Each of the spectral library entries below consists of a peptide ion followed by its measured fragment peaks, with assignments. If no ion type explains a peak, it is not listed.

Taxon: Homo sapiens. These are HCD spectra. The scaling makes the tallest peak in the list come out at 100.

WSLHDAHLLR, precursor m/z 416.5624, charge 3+
> 110.073 86 immonium H
> 159.094 100 immonium W
> 175.121 36 y1
> 181.111 5 int. AH-CO
> 209.107 12 int. AH
> 223.158 5 int. LH-CO
> 246.127 4 a2
> 251.154 14 int. LH
> 253.097 18 int. HD
> 269.680 28 y4^2+
> 271.180 6 y2-NH3
> 274.123 4 b2
> 288.207 42 y2
> 305.200 26 y5^2+
> 320.177 6 int. SLH-H2O
> 322.192 4 int. AHL
> 338.186 5 int. SLH
> 362.713 6 y6^2+
> 366.181 5 int. LHD
> 384.268 4 y3-NH3
> 401.293 94 y3
> 410.890 75 precursor-NH3^3+
> 422.241 6 y7-H2O^2+
> 431.244 87 y7^2+
> 437.221 4 int. LHDA
> 453.216 4 int. SLHD
> 487.786 15 y8^2+
> 522.301 4 y9-H2O^2+
> 531.304 32 y9^2+
> 538.354 21 y4
> 609.391 39 y5
> 706.415 3 y6-H2O
> 724.419 69 y6
> 861.481 16 y7
Conf.: 0.99